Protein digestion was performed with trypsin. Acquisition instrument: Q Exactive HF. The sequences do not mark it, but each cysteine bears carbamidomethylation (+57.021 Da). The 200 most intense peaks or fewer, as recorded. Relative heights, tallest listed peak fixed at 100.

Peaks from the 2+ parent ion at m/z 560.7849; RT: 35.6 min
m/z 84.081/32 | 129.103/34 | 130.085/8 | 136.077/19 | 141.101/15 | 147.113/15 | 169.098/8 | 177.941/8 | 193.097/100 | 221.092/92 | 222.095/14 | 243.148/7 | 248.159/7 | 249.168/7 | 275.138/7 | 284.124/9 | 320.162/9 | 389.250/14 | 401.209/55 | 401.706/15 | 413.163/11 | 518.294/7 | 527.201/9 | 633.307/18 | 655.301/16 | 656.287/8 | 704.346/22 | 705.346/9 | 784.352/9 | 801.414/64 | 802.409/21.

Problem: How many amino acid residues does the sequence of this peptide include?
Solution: Length: 10 residues.

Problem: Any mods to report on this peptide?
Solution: No reportable modification.

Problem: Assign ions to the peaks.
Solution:
84.08 → K-17 immonium
129.10 → y1-18
130.09 → y1-17
136.08 → Y immonium
141.10 → int PA-28
147.11 → y1
169.10 → int PA
193.10 → a2
221.09 → b2
222.10 → b2 isotope
284.12 → int PAD
320.16 → b3
389.25 → y3
401.21 → y7^2
518.29 → y4
655.30 → int PADENK
704.35 → y6
705.35 → y6 isotope
801.41 → y7

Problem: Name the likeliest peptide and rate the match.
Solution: GYVPADENKK (high)